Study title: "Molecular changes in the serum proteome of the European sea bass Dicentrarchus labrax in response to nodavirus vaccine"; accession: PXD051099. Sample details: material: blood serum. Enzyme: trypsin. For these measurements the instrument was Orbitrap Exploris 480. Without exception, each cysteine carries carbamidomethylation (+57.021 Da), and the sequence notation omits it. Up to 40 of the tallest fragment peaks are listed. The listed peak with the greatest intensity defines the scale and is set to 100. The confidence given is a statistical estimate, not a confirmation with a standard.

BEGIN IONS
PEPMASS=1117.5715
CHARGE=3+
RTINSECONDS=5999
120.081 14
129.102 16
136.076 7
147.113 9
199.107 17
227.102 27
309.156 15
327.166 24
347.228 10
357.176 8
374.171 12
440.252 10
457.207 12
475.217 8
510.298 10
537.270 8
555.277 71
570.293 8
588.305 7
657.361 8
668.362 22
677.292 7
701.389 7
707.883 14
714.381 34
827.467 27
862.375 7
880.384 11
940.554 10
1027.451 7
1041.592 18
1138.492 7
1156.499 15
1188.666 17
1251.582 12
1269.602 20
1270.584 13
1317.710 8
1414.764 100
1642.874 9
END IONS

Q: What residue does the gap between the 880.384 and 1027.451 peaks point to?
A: Gap: 147.067 | Match: phenylalanine (F) | Residue mass: 147.068

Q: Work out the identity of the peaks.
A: 147.11 is y1+ +K | 347.23 is y3+ +TV | 510.30 is y4+ +Y | 657.36 is y5+ +F | 714.38 is y6+ +G | 827.47 is y7+ +L | 940.55 is y8+ +I | 1041.59 is y9+ +T | 1188.67 is y10+ +F | 1317.71 is y11+ +E | 1414.76 is y12+ +P | 707.88 is y12++ | 1642.87 is y14+ +DI | 880.38 is b8+ | 1027.45 is b9+ +F | 1156.50 is b10+ +E | 129.10 is y1-H2O+ | 677.29 is b6-H2O+ | 862.38 is b8-H2O+ | 1138.49 is b10-H2O+ | 1251.58 is b11-H2O+ | 199.11 is PT internal | 227.10 is PE internal | 309.16 is PTQ-H2O internal | 327.17 is PTQ internal | 357.18 is QLD internal | 374.17 is PEF internal | 440.25 is IPTQ internal | 475.22 is PEFT internal | 555.28 is PTQLD internal | 588.31 is PEFTI internal | 668.36 is PTQLDI internal | 701.39 is PEFTIL internal | 120.08 is imm. F | 136.08 is imm. Y

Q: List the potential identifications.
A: FSMDTLGQFEIPTQLDIPEFTILGFYTVK
Chance of being right: 99%
Other candidates: none close

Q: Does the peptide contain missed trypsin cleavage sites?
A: None.

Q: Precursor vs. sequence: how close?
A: The mass error is +2.8 ppm, as the calculated m/z is 1117.5683.

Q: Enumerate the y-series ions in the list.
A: y1, y3, y4, y5, y6, y7, y8, y9, y10, y11, y12 and y14.

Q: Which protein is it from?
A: Vitellogenin domain-containing protein (apobb.1, A0A8C4GX89), residues 2458 to 2486.